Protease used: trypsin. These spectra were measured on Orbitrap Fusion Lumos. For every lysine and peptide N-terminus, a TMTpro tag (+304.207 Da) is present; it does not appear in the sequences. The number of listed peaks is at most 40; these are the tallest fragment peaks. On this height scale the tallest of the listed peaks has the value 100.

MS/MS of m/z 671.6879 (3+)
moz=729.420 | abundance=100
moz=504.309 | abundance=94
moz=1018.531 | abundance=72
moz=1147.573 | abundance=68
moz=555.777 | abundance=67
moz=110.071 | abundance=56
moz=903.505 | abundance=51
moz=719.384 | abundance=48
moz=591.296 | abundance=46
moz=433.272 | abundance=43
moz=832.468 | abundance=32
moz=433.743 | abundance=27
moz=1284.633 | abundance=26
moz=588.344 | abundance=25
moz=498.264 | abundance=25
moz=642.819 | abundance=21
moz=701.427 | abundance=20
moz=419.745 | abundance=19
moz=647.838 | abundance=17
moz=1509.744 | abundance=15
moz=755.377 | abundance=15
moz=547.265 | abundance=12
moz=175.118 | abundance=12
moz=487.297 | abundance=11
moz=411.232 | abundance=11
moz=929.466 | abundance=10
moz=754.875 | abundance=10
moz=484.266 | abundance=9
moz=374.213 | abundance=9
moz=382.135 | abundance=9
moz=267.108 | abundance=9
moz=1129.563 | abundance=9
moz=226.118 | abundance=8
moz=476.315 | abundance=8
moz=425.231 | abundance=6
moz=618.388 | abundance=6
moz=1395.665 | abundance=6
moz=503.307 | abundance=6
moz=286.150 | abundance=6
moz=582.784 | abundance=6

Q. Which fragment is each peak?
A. 110.07 -> imm(H) | 175.12 -> y1+ | 226.12 -> internal PQ | 267.11 -> internal HE | 286.15 -> y2-NH3+ | 374.21 -> y3+ | 382.14 -> internal HED | 425.23 -> b5-NH3++ | 433.27 -> b1+ | 433.74 -> b5++ | 476.32 -> a2+ | 487.30 -> y4+ | 498.26 -> b6++ | 504.31 -> b2+ | 547.27 -> b7-NH3++ | 555.78 -> b7++ | 582.78 -> b8-NH3++ | 588.34 -> y5+ | 591.30 -> b8++ | 642.82 -> y11++ | 647.84 -> b9++ | 701.43 -> a4+ | 719.38 -> y6+ | 729.42 -> b4+ | 754.88 -> b11-H2O++ | 755.38 -> y13++ | 832.47 -> y7+ | 903.51 -> y8+ | 1018.53 -> y9+ | 1129.56 -> y10-H2O+ | 1147.57 -> y10+ | 1284.63 -> y11+ | 1395.67 -> y12-NH3+ | 1509.74 -> y13+

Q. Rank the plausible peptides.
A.
1. QAPQHEDALMTLAQR: 0.99

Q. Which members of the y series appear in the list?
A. y1, y3, y4, y5, y6, y7, y8, y9, y10, y11 and y13.

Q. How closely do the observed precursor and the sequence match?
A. Against the calculated m/z of 671.6884, the error is -0.8 ppm.